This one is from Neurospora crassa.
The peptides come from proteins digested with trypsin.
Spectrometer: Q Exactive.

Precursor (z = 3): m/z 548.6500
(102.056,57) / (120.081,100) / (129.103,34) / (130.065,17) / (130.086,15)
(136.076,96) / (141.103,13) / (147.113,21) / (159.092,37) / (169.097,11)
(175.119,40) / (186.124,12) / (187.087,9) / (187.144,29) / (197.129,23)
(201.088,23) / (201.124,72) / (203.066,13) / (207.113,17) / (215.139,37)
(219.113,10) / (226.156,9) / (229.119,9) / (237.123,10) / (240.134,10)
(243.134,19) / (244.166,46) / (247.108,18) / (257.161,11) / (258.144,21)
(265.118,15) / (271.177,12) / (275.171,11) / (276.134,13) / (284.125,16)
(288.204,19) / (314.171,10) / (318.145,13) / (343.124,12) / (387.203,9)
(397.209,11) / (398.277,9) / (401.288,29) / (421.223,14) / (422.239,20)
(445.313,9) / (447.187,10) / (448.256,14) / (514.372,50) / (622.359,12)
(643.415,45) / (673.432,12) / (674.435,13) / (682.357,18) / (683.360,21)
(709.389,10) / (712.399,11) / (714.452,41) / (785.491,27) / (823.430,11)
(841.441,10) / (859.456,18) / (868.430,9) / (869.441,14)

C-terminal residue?
R, that is, arginine.

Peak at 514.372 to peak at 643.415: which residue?
Gap 129.043: glutamate (E), residue mass 129.043.

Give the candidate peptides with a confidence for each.
KAVVSSASEAAELLLR (confident)

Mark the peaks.
imm E = 102.056 | b3-H2O++ = 141.103 | y1 = 175.119 | y2-NH3 = 271.177 | y2 = 288.204 | int AEL = 314.171 | b4 = 398.277 | y3 = 401.288 | b9-H2O++ = 421.223 | y4 = 514.372 | y5 = 643.415 | b8-H2O = 712.399 | y6 = 714.452 | y7 = 785.491 | b9-H2O = 841.441 | b9 = 859.456

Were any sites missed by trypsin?
Uncut after K1; total 1.

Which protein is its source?
T-complex protein 1 subunit beta (NCU02207, Q7S465), residues 500 to 515.

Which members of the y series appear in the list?
y1, y2, y3, y4, y5, y6 and y7.